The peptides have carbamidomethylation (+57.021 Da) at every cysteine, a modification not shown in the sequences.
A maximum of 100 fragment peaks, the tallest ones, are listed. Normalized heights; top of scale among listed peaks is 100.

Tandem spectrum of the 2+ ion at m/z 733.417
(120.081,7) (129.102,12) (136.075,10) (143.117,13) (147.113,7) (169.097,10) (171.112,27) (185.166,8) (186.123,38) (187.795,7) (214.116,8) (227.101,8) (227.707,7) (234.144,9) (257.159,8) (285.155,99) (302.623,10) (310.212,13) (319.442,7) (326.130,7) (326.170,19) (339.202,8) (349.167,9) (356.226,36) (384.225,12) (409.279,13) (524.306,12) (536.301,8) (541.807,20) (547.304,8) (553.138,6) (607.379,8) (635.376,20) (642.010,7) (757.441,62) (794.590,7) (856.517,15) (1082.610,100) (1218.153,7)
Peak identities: [(147.11, "y1"), (234.14, "y2"), (349.17, "y3"), (547.30, "y5"), (757.44, "y7"), (856.52, "y8"), (1082.61, "y10"), (541.81, "y10 2+"), (171.11, "b2"), (285.16, "b3"), (384.23, "b4"), (129.10, "y1-H2O"), (143.12, "a2"), (257.16, "a3"), (356.23, "a4"), (186.12, "int(NV-CO)"), (214.12, "int(NV)"), (227.10, "int(PE)"), (310.21, "int(VPL)"), (326.17, "int(VPE)"), (409.28, "int(VPLV)"), (524.31, "int(PLVVD)"), (635.38, "int(PEVPLV)")]
Candidate sequences:
- VANVPEVPLVVDSK (confidence 0.99)
PTMs: none
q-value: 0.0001
Taxon: Aspergillus brasiliensis
Order taken from the database: V1-A2, P5-E6, P8-L9

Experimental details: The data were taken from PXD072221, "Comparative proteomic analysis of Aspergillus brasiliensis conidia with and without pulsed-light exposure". Derived from Aspergillus brasiliensis CBS 101740. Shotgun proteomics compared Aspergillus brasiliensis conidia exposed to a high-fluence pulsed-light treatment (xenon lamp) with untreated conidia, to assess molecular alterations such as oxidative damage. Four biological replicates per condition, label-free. Conditions of this sample: strain: CBS 101740; material: conidia; treatment: untreated control; dose: 0 J/cm2. Cleavage enzyme: trypsin. Recorded on Q Exactive HF.